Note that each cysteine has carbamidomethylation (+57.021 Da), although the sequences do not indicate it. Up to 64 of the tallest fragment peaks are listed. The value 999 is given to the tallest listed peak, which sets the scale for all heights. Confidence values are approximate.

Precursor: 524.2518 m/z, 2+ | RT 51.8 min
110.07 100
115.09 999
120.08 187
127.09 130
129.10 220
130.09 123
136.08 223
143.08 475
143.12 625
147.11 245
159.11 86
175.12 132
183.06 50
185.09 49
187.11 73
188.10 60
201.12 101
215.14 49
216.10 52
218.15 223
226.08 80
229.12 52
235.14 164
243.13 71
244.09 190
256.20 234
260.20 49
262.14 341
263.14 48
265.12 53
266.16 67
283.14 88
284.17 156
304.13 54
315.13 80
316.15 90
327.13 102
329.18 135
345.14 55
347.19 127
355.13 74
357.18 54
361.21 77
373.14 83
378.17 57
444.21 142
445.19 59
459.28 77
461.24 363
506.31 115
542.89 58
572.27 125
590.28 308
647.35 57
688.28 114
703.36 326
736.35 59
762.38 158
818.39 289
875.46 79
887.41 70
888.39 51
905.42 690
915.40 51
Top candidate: (carb)-VSDLENEAK
Posterior probability: 99%
PTMs: carbamylation on the N-terminus; Formula: C42H70N12O19; Precursor error: +1.0 ppm; Intensity explained: 61%; Bonds covered: 8 of 8; From protein: Laminin subunit gamma-1 (LAMC1, P11047); Protein positions: 1558-1566; Neutral mass: 1046.489 Da; Order not shown by the fragments: none
Annotation: y1 = 147.11 | y2 = 218.15 | y3 = 347.19 | y4 = 461.24 | y5 = 590.28 | y6 = 703.36 | y7 = 818.39 | y8 = 905.42 | b1 = 143.08 | b3 = 345.14 | y1-H2O = 129.10 | y1-NH3 = 130.09 | y2-NH3 = 201.12 | y3-H2O = 329.18 | y4-NH3 = 444.21 | y5-H2O = 572.27 | y8-H2O = 887.41 | y8-NH3 = 888.39 | b3-H2O = 327.13 | a1 = 115.09 | LE-CO internal = 215.14 | EN-CO internal = 216.10 | EN-H2O internal = 226.08 | DL internal = 229.12 | LE internal = 243.13 | EN internal = 244.09 | NEA internal = 315.13 | SDL internal = 316.15 | ENE-H2O internal = 355.13 | LEN internal = 357.18 | ENE internal = 373.14 | SDLE internal = 445.19

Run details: Origin (species): Homo sapiens. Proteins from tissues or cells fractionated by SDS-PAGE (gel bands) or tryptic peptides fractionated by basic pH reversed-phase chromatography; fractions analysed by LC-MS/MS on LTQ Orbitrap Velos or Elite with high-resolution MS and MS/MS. Conditions of this sample: clinical group: histologically normal; time: fetal; material: placenta; extract: basic reversed-phase peptide fractionation; method: basic reversed-phase fractionation, LTQ Orbitrap Elite; fraction: 18. Digestion of the proteins employed trypsin. Peptide fragmentation: HCD.